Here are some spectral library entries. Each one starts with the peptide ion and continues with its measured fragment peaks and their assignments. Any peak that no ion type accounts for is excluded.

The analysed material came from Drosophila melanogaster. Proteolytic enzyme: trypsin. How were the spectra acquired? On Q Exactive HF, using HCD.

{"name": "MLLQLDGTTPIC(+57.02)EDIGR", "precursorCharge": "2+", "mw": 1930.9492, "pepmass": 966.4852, "peak_list": [[175.119, 18, "y(1)+"], [183.150, 11, "int. PI-CO"], [211.144, 6, "int. PI"], [217.138, 55, "a(2)+"], [232.140, 10, "y(2)+"], [242.151, 58, "int. LQ"], [245.133, 56, "b(2)+"], [345.224, 40, "y(3)+"], [355.236, 20, "int. LLQ"], [357.178, 6, "int. QLD"], [358.218, 26, "b(3)+"], [460.251, 13, "y(4)+"], [486.275, 17, "b(4)+"], [749.324, 20, "y(6)+"], [959.465, 100, "y(8)+"], [973.515, 10, "b(9)+"], [1060.512, 36, "y(9)+"], [1161.556, 16, "y(10)+"], [1218.584, 69, "y(11)+"], [1333.613, 76, "y(12)+"], [1446.702, 52, "y(13)+"], [1557.724, 10, "y(14)-NH3+"]]}
Probability: 99%